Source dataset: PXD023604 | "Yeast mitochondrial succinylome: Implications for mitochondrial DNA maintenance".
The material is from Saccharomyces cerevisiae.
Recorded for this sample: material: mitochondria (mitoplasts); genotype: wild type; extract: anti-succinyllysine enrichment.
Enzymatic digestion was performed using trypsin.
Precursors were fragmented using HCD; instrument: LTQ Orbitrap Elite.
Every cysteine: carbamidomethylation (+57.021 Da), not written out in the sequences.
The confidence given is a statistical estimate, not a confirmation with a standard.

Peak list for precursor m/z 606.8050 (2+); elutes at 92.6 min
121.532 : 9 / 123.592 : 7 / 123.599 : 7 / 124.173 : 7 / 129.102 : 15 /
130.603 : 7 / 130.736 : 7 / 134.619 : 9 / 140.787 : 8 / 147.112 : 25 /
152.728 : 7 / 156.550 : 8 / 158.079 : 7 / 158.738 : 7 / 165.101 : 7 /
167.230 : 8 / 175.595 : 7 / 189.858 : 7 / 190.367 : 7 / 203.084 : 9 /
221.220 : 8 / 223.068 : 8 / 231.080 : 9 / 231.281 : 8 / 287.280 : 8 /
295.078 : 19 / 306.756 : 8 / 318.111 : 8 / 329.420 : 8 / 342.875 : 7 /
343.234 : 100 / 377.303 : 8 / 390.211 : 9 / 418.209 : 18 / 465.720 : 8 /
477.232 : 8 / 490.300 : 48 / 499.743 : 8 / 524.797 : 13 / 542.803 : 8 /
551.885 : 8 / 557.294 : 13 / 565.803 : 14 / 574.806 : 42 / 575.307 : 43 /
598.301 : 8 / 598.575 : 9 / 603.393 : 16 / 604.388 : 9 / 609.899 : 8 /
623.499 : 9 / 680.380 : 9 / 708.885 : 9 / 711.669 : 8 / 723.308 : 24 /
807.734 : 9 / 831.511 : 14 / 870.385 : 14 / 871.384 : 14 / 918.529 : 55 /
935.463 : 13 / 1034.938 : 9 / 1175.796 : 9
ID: M(ox)M(ox)SK(succ)IFPVK
Assignment confidence: very high
Chemical formula: C54H89N11O16S2 | Theoretical neutral mass: 1211.5930 Da | Precursor error: +2.0 ppm | Matched intensity: 53% | Bonds covered: 6 of 8 | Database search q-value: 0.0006 | Protein: Acetolactate synthase catalytic subunit, mitochondrial (ILV2, P07342) | Position in protein: 434-442 | Neutral mass: 1211.595 Da
Annotated peaks: {"343.234": "y3", "918.529": "y7", "490.300": "y4", "575.307": "parent-CH4SO^2 13C", "574.806": "parent-CH4SO^2", "147.112": "y1", "723.308": "b5", "295.078": "b2", "603.393": "y5", "129.102": "y1-H2O", "831.511": "y6", "871.384": "b6 13C", "870.385": "b6", "231.080": "b2-CH4SO", "318.111": "b3-CH4SO", "598.301": "parent-NH3^2"}